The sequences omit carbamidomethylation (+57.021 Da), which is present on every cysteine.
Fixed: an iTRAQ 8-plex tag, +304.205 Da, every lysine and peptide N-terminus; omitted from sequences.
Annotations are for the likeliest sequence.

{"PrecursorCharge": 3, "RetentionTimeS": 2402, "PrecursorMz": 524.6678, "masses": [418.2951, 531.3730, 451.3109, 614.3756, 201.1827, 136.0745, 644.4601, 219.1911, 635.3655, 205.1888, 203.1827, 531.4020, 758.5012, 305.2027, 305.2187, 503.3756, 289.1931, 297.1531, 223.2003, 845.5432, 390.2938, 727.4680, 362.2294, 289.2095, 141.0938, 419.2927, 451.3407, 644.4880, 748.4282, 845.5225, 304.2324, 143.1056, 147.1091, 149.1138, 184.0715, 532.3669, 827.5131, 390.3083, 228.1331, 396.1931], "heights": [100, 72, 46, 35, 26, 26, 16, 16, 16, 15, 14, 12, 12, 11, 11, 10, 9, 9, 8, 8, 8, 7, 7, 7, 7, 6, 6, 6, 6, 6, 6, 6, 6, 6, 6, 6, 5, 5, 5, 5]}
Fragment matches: 451.31: y(1) +K | 614.38: y(2) +Y | 727.47: y(3) +L | 418.30: b(1) +L | 531.37: b(2) +I | 644.46: b(3) +I | 758.50: b(4) +N | 845.54: b(5) +S | 827.51: b(5)-H2O | 390.31: a(1) | 503.38: a(2) | 228.13: IN internal | 136.07: Y immonium
Peptide call: LIINSLYK (confident)
Mods: only the fixed ones; Chemical formula: C60[13C]14H126N16[15N]2O18; Calculated monoisotopic mass: 1570.9908 Da; Share of listed intensity explained: 59%; Cleavages seen: 7 of 7; Source protein: Histidine kinase/HSP90-like ATPase domain-containing protein (HSP90B1, A0ABI7Y6C6); Taxon: Felis catus; Order not shown by the fragments: none

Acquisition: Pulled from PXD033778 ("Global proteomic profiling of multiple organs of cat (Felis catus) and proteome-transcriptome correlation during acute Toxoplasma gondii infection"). Organism(s): Felis catus. Tissue lysed in urea/thiourea, trypsin digestion, 8-plex iTRAQ labelling, SCX into 20 fractions, nanoLC on C18, TripleTOF 5600 data-dependent acquisition. Peptides were produced with trypsin as the protease. Mass spectrometer: TripleTOF 5600.